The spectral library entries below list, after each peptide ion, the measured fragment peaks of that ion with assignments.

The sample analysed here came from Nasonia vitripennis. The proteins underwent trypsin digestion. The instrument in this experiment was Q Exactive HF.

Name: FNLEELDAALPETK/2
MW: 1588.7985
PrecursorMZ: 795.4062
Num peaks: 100
110.071 4
120.081 56 Imm-F
129.102 18 y1-H2O
130.086 4 y1-NH3
136.075 18
147.112 6 y1
169.097 3
175.119 16
197.128 3
200.138 5
201.123 4
202.082 3
213.086 9
215.139 8
217.097 10
221.128 6
227.101 5
228.134 8
231.097 3
233.164 4
234.123 7 a2
243.133 12
245.092 10 b2-NH3
246.155 7
248.160 23 y2
249.124 6
251.102 57
258.108 4 int. DAA
261.158 4
262.118 68 b2
279.097 28
288.202 24
293.112 5
328.152 6 int. PET
330.181 8
357.177 5 int. NLE
371.191 3 int. LDAA
372.177 7 int. LEE
375.200 15 b3
408.138 13
422.281 5
447.196 12
456.242 5 y4-H2O
459.225 8
464.227 7
469.196 3
474.255 100 y4
476.255 5
486.221 4 int. NLEE
487.212 6 b4-NH3
491.175 20
500.233 5
504.245 3 b4
509.187 9
518.308 8
535.260 12
535.365 6
542.754 4
556.323 8
587.340 14 y5
606.297 18
611.253 4
616.260 4 b5-NH3
617.369 5
629.277 5
633.287 4 b5
638.248 5
658.379 9 y6
659.373 4
667.417 4
707.346 19
729.414 15 y7
742.355 4
803.373 5
804.366 12
821.388 52
844.439 23 y8
845.864 4
898.480 4
916.464 5
917.448 9
934.473 46
938.553 7
943.488 4
957.523 20 y9
1013.979 6
1035.998 5
1049.483 12
1063.544 4
1064.501 4
1068.536 3
1081.541 24
1084.510 5
1086.565 19 y10
1165.562 4
1182.586 21
1197.603 4 y11-H2O
1215.612 15 y11
1311.646 6
1328.689 10 y12
Match probability: 99%